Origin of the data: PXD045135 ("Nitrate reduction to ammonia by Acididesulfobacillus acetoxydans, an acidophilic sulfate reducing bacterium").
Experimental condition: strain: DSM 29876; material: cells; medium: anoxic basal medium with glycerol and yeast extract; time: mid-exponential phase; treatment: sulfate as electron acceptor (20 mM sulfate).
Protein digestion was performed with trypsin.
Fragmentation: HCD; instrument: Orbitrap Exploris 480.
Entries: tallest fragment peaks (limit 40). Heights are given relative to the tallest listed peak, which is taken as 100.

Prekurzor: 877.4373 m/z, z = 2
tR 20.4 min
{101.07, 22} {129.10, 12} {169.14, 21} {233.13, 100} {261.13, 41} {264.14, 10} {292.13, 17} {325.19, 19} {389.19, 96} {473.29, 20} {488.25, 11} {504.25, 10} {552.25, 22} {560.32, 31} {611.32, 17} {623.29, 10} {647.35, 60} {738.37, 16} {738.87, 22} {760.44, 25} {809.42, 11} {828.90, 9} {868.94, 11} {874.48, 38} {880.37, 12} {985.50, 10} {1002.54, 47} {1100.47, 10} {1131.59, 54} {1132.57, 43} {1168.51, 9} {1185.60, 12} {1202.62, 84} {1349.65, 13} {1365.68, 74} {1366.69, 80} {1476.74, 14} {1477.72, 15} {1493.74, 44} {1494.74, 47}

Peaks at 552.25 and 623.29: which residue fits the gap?
The gap is 71.04, which matches alanine (A), residue mass 71.04.

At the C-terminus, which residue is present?
Leucine or isoleucine, written L/I.

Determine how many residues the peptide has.
15 residues.

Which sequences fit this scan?
M[Oxidation]IQYAEQNLSSGQRI - 0.99

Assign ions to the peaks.
473.29,y4
560.32,y5
647.35,y6
760.44,y7
874.48,y8
1002.54,y9
1131.59,y10
1202.62,y11
1365.68,y12
1493.74,y13
261.13,b2
389.19,b3
552.25,b4
623.29,b5
985.50,y9-NH3
1185.60,y11-NH3
738.37,y13-H2O++
738.87,y13-NH3++
325.19,b3-CH4SO
488.25,b4-CH4SO
233.13,a2
264.14,int(QY-CO)
292.13,int(QY)
101.07,Imm-Q
1366.69,y12 iso1
1494.74,y13 iso1

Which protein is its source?
Small, acid-soluble spore proteins, alpha/beta type (DEACI_4024, A0A8S0X1K5), residues 54 to 68.

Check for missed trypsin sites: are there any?
No cut occurred after R14, so the count is 1.

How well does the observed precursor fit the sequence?
The m/z calculates to 877.4305, so the error is +7.7 ppm.

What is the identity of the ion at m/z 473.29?
It is y4 at m/z 473.29: the last 4 residues (GQRI), charge 1+.